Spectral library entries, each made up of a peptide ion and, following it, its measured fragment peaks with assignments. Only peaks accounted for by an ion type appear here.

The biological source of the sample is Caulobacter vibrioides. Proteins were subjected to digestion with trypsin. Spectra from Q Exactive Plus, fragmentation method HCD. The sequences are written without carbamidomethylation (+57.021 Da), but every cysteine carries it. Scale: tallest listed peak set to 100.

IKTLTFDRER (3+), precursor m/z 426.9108
112.088 4 immonium R-NH3
120.081 4 immonium F
175.119 17 y1
187.144 23 int. TL-CO
197.129 2 int. TL-H2O
215.139 8 int. TL
225.160 2 b2-NH3
230.635 18 y3²⁺
242.186 6 b2
304.164 3 y2
389.215 3 y9³⁺
389.549 3 y9³⁺ isotope
412.206 7 y6²⁺
420.908 3 prec-H2O³⁺
443.234 2 y3-NH3
460.263 6 y3
468.748 17 y7²⁺
510.269 14 y8-H2O²⁺
519.272 100 y8²⁺
558.264 3 y4-NH3
574.315 7 y9-H2O²⁺
574.811 7 y9-NH3²⁺
583.320 41 y9²⁺
705.332 4 y5-NH3
806.378 9 y6-NH3
823.404 2 y6
919.467 2 y7-NH3
Probability: 99%

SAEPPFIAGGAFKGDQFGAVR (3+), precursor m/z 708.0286
159.076 46 b2
175.119 16 y1
209.092 7 int. EP-H2O
217.133 26 int. PF-CO
227.103 8 int. EP
242.149 3 int. IAG
245.129 28 int. PF
288.119 8 b3
342.181 15 int. PPF
358.213 9 int. PFI
402.246 15 y4
455.268 14 int. PPFI
482.221 3 b5
489.259 5 y9²⁺
526.301 8 int. PPFIA
549.313 13 y5
612.324 100 y18³⁺
626.823 4 y12²⁺
655.334 24 y13²⁺
677.372 24 y6
690.854 45 y14²⁺
747.400 32 y15²⁺
792.392 4 y7
820.928 23 y16²⁺
849.419 52 y8
869.454 51 y17²⁺
917.982 74 y18²⁺
973.497 9 y19-H2O²⁺
977.506 14 y9
1252.636 4 y12
1309.668 15 y13
1380.699 17 y14
Probability: 99%